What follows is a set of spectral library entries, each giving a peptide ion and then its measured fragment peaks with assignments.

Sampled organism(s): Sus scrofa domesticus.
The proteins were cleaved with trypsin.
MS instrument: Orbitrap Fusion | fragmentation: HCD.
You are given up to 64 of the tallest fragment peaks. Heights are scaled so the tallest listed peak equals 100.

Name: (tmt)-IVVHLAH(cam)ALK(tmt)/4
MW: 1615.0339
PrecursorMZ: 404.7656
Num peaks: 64
110.071 100 imm H
149.551 3
149.562 5
149.572 3
166.061 3
167.092 16
175.118 3
176.159 4
178.134 4
186.153 3
188.159 4
223.155 11 int. HL-CO
230.170 81 cleaved tag
237.134 4 int. VH
238.130 6 int. AH(cam)-CO
248.180 6
251.150 9 int. HL
258.637 5
266.124 20 int. AH(cam)
280.158 4
304.176 4
309.167 5
315.259 41 a1
337.161 9 int. AH(cam)A
342.250 3
342.270 7
343.254 96 b1
351.214 4
352.889 3 b7+++
359.224 4 y7+++
367.236 3
376.275 34 y1
377.742 23 y4++
379.209 29 int. LAH(cam)
413.260 38 y5++
414.328 12 a2
418.253 4
422.250 12
441.337 4
442.322 76 b2
450.245 15 int. LAH(cam)A
468.256 3
469.802 26 y6++
489.359 14 y2
513.396 5 a3
516.267 6 int. HLAH(cam)
529.330 3
535.335 3
538.331 5 y7++
541.390 25 b3
559.310 3
560.396 12 y3
563.329 4
581.340 4
587.304 2
596.350 3
653.371 2
668.387 3
669.388 3
754.474 6 y4
781.471 4
783.478 3
825.512 8 y5
938.595 3 y6
Reliability: 90%